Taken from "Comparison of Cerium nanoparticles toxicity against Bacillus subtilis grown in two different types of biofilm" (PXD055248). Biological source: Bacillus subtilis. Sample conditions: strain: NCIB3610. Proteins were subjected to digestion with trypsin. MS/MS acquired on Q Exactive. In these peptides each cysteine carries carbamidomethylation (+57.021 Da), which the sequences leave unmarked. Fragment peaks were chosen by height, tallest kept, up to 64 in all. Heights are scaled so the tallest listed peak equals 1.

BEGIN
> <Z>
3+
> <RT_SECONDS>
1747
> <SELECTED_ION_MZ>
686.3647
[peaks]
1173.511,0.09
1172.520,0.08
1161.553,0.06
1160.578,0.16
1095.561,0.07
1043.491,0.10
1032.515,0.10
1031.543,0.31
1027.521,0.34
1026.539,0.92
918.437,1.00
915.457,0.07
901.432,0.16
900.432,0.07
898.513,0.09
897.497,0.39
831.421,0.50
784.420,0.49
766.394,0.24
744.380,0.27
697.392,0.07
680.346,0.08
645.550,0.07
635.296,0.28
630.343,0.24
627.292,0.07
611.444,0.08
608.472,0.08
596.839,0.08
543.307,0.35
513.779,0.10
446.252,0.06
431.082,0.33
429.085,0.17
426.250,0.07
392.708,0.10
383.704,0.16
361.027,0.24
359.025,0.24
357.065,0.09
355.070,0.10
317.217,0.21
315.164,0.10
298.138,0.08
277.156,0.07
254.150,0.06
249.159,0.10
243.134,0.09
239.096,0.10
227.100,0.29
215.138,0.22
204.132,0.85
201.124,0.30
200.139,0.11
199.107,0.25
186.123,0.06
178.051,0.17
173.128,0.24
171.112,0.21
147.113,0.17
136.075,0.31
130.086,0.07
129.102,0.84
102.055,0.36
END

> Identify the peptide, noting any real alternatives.
LSAKPAESIEISSNSPEIGK
Confidence: very strong
Alternative assignments: none found

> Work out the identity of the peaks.
102.055 immonium E, 129.102 y1-H2O+, 130.086 y1-NH3+, 147.113 y1+, 171.112 int(IG), 173.128 a2+, 186.123 y2-H2O+, 199.107 int(PE-CO), 200.139 int(AK), 201.124 b2+, 204.132 y2+, 215.138 int(IE-CO), 227.100 int(PE), 243.134 int(IE), 249.159 b5++, 254.150 b3-H2O+, 298.138 int(PAE), 317.217 y3+, 383.704 b8-H2O++, 392.708 b8++, 446.252 y4+, 513.779 b10++, 543.307 y5+, 627.292 int(PAESIE), 630.343 y6+, 697.392 b7+, 744.380 y7+, 766.394 b8-H2O+, 784.420 b8+, 831.421 y8+, 897.497 b9+, 900.432 y9-H2O+, 901.432 y9-NH3+, 918.437 y9+, 1026.539 b10+, 1031.543 y10+, 1160.578 y11+

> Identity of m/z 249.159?
m/z 249.159 is labelled b5++, which refers to the first 5 residues (LSAKP), charge 2+.

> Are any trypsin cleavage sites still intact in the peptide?
Zero.

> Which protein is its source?
Beta sliding clamp (dnaN, P05649), residues 292 to 311.